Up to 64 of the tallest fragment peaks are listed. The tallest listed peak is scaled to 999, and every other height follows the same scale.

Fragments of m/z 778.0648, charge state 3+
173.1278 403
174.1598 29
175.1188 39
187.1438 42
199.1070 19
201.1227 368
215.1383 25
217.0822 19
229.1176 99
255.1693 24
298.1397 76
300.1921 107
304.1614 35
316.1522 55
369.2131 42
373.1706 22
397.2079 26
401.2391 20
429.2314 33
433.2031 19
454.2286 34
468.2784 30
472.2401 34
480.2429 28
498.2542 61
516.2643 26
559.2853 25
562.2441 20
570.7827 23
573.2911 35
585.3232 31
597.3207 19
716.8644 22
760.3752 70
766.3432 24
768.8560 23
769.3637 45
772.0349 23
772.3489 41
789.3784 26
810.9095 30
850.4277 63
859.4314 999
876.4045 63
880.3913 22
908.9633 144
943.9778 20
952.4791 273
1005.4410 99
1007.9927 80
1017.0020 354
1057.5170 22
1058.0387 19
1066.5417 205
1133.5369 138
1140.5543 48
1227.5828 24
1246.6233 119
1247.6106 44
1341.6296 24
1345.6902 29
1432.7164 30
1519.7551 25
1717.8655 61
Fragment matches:
y1+	175.1188
y2+	304.1614
y3+	433.2031
y4+	562.2441
y6+	789.3784
y7+	876.4045
y8+	1005.4410
y9+	1133.5369
y10+	1246.6233
y11+	1345.6902
y12+	1432.7164
y12++	716.8644
y13+	1519.7551
y13++	760.3752
y14++	810.9095
y15+	1717.8655
y15++	859.4314
y16++	908.9633
y17++	952.4791
y18++	1017.0020
y19++	1066.5417
b2+	201.1227
b3+	300.1921
b4+	429.2314
b5+	516.2643
y6-NH3+	772.3489
y15-H2O++	850.4277
y17-NH3++	943.9778
y18-H2O++	1007.9927
b5-H2O+	498.2542
b6-H2O+	597.3207
a2+	173.1278
a4+	401.2391
internal-PT	199.1070
internal-ES	217.0822
internal-VE	229.1176
internal-PTSS	373.1706
internal-PTSSV	472.2401
internal-PTSSVI	585.3232
Candidate peptides:
* SLVESVPTSSVIKESNIEEER (99%)
Modifications: none
Chemical formula: C98H166N26O39
Calculated monoisotopic mass: 2331.1805 Da
Precursor error: -3.4 ppm
Cleavages seen: 18 of 20
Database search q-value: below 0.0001
Residues the ladder does not order: S1-L2, N16-I17

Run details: This sample is of Cricetulus griseus origin. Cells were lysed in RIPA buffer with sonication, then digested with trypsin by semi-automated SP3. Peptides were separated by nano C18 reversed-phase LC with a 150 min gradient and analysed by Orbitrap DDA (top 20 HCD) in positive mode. Experimental condition: strain: CHO-K1 (monoclonal antibody producing); material: cells; medium: SFM-II; treatment: temperature shift to 31 °C. The proteins were cleaved with trypsin. Mass spectrometer Orbitrap Eclipse, fragmentation HCD.